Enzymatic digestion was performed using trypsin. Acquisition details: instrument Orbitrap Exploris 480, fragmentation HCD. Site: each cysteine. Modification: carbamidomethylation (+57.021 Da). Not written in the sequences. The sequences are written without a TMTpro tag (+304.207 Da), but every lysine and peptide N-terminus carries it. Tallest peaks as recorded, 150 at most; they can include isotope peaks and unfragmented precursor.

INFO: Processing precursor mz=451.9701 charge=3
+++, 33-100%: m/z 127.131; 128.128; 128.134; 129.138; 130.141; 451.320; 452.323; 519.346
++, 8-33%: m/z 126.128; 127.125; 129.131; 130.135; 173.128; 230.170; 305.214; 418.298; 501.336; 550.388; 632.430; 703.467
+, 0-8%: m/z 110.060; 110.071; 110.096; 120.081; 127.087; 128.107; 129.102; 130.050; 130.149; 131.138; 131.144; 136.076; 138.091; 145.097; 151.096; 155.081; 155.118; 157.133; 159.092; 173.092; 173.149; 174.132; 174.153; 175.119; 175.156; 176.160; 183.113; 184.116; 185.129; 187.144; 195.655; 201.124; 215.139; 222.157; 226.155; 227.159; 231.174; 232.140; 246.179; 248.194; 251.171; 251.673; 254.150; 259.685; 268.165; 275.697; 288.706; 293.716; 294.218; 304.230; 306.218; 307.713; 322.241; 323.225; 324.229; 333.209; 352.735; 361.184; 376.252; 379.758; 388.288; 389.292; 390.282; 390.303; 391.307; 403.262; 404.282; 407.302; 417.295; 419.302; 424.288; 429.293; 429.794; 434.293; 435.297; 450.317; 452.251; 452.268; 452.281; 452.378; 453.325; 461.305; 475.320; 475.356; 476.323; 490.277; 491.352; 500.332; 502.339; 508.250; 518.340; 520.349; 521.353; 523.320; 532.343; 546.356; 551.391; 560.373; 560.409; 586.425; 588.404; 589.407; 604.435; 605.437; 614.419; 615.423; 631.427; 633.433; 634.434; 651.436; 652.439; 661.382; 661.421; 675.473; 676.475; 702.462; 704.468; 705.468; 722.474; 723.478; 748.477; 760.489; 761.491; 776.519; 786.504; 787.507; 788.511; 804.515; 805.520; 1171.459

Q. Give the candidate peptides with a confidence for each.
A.
1) ITLATVK (0.95)

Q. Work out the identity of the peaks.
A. reporter ion 126.128 | reporter ion 127.125 | reporter ion 127.131 | reporter ion 128.128 | reporter ion 128.134 | reporter ion 129.131 | reporter ion 129.138 | reporter ion 130.135 | reporter ion 130.141 | reporter ion 131.138 | reporter ion 131.144 | int AT-28 145.097 | int AT-18 155.081 | int LA-28 157.133 | int AT 173.092 | int TV-28 173.128 | int TV-28 isotope 174.132 | int TV-18 183.113 | int TV-18 isotope 184.116 | int LA 185.129 | int TL-28 187.144 | int TV 201.124 | int TL 215.139 | y2(2+) 275.697 | whole tag 305.214 | whole tag isotope 306.218 | y4-18(2+) 352.735 | a1 390.303 | a1 isotope 391.307 | b1 418.298 | b1 isotope 419.302 | y1-17 434.293 | a2 491.352 | b2-18 501.336 | b2-18 isotope 502.339 | b2 519.346 | b2 isotope 520.349 | b2 2nd isotope 521.353 | y2 550.388 | y2 isotope 551.391 | a3 604.435 | a3 isotope 605.437 | b3-18 614.419 | b3-18 isotope 615.423 | b3 632.430 | b3 isotope 633.433 | b3 2nd isotope 634.434 | y3 651.436 | y3 isotope 652.439 | a4 675.473 | a4 isotope 676.475 | b4 703.467 | b4 isotope 704.468 | b4 2nd isotope 705.468 | y4 722.474 | y4 isotope 723.478 | a5 776.519 | b5-18 786.504 | b5-18 isotope 787.507 | b5-18 2nd isotope 788.511 | b5 804.515 | b5 isotope 805.520

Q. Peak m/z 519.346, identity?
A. The ion at m/z 519.346 is b2, corresponding to the first 2 residues (IT), charge 1+.

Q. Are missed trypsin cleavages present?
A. None present.

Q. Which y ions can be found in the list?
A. y2, y3 and y4.